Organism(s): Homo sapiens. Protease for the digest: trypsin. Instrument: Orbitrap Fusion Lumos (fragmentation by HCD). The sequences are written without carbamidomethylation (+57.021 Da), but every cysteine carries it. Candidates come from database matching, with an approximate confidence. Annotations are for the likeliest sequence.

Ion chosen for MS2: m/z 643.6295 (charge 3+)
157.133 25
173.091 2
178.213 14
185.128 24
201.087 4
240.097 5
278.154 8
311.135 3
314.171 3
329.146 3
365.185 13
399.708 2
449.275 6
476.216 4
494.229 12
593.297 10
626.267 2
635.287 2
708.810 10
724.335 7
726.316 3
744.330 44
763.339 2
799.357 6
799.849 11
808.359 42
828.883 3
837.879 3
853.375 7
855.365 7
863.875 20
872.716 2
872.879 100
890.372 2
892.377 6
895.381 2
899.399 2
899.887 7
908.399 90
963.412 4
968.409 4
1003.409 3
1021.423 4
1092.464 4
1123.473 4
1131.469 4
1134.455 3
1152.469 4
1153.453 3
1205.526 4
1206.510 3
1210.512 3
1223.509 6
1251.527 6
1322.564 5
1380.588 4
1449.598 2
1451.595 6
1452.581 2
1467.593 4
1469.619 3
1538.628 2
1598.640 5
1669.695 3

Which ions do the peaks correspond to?
a2 157.133; int AE-CO 173.091; b2 185.128; int AE 201.087; y2 278.154; int AEQ-H2O 311.135; b3 314.171; int AEQ 329.146; y3 365.185; b7^2+ 399.708; y4-H2O 476.216; y4 494.229; y5 593.297; y10-H2O^2+ 635.287; y11^2+ 708.810; y6 724.335; y12^2+ 744.330; y13-H2O^2+ 799.357; y13-NH3^2+ 799.849; y13^2+ 808.359; y7 853.375; y14-H2O^2+ 863.875; y14^2+ 872.879; y15-H2O^2+ 899.399; y15-NH3^2+ 899.887; y15^2+ 908.399; y8 968.409; y9 1131.469

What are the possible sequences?
LAEQAERYDEMVESMK
Conf.: very strong